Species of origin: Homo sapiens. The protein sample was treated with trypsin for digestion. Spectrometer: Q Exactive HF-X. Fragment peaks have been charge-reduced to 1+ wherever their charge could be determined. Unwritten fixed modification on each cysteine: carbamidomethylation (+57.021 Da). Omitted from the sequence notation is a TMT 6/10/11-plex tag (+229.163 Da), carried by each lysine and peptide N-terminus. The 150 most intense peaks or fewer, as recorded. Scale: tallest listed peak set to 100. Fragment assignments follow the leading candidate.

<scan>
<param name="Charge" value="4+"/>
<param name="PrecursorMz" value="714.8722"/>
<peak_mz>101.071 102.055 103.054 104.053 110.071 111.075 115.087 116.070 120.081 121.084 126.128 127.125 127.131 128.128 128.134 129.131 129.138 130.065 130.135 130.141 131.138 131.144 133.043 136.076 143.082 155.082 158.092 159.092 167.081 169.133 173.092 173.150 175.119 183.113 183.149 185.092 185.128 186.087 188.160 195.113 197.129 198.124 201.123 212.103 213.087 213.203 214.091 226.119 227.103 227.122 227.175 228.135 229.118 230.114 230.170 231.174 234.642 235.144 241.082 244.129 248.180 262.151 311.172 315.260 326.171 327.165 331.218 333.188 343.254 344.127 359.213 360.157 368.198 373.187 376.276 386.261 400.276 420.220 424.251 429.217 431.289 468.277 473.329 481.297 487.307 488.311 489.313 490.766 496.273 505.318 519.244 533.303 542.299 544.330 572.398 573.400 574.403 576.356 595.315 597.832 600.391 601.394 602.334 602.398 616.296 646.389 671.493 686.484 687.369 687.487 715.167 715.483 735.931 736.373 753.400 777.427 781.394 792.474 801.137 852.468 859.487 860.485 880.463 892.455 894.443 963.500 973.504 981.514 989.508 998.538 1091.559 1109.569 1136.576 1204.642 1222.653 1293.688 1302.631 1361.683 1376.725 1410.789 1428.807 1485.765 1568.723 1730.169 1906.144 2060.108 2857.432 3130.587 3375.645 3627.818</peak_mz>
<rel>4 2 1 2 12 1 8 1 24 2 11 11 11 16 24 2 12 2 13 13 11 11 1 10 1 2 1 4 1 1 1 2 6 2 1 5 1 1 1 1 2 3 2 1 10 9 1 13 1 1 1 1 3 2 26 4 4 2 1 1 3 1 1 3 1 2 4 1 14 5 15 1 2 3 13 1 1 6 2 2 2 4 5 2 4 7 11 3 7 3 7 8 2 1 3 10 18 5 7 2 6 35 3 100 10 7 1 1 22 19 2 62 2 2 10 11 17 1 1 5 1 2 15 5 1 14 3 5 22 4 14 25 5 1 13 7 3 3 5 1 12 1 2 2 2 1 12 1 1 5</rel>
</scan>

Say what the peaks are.
* 175.119 = y1 +R
* 262.151 = y2 +S
* 333.188 = y3 +A
* 420.220 = y4 +S
* 533.303 = y5 +L
* 646.389 = y6 +I
* 777.427 = y7 +M
* 892.455 = y8 +D
* 989.508 = y9 +P
* 1136.576 = y10 +F
* 1361.683 = y12 +PQ
* 424.251 = b2 +GH
* 595.315 = b4 +NG
* 781.394 = b5 +W
* 880.463 = b6 +V
* 981.514 = b7 +T
* 1109.569 = b8 +Q
* 1222.653 = b9 +I
* 1293.688 = b10 +A
* 158.092 = y1-NH3
* 963.500 = b7-H2O
* 1091.559 = b8-H2O
* 1204.642 = b9-H2O
* 1376.725 = b11-H2O
* 753.400 = a5
* 852.468 = a6
* 327.165 = int TPQ
* 344.127 = int PDM
* 360.157 = int FPD
* 373.187 = int PQF
* 101.071 = imm Q
* 104.053 = imm M
* 110.071 = imm H
* 120.081 = imm F
* 159.092 = imm W
* 230.170 = tag ion
* 126.128 = reporter ion
* 127.125 = reporter ion
* 127.131 = reporter ion
* 128.128 = reporter ion
* 128.134 = reporter ion
* 129.131 = reporter ion
* 129.138 = reporter ion
* 130.135 = reporter ion
* 130.141 = reporter ion
* 131.138 = reporter ion
* 131.144 = reporter ion
* 111.075 = imm H iso1
* 121.084 = imm F iso1
* 231.174 = tag ion iso1

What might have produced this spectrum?
GHNGWVTQIATTPQFPDMILSASR (prob. 99%)